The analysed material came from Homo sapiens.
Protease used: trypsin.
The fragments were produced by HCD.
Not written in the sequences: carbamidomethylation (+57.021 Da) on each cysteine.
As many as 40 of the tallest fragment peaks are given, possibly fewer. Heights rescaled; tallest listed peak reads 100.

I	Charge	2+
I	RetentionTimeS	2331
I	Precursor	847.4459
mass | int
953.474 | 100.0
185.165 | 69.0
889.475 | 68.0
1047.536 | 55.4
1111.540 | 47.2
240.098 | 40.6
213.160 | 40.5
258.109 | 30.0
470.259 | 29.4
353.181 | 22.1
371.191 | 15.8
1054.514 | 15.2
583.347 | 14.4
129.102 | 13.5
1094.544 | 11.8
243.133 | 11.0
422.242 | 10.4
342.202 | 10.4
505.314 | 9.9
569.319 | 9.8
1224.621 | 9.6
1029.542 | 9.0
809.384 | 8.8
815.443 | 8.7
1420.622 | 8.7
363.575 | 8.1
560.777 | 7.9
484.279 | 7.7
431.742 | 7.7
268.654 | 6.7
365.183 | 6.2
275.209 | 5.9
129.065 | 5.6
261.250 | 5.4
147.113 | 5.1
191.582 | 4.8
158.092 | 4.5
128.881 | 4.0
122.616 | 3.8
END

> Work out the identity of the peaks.
y_1 +K	147.113
y_2 +K	275.209
y_3 +M[+15.9949]	422.242
y_4 +F	569.319
y_8	953.474
y_9 +T	1054.514
y_10 +G	1111.540
y_11 +L	1224.621
b_2 +VI	213.160
b_3 +E	342.202
b_4 +Q	470.259
b_5 +L	583.347
y_1-H2O	129.102
y_4-CH4SO	505.314
y_8-CH4SO	889.475
a_2	185.165
parent-CH4SO++	815.443
EQ-H2O internal	240.098
IE internal	243.133
EQ internal	258.109
IEQ-H2O internal	353.181
IEQ internal	371.191
IEQL internal	484.279

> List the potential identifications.
VIEQLGTPSAEFM[+15.9949]KK [high]

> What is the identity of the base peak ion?
m/z 953.474 represents y_8, namely the last 8 residues (PSAEFMKK), charge 1+.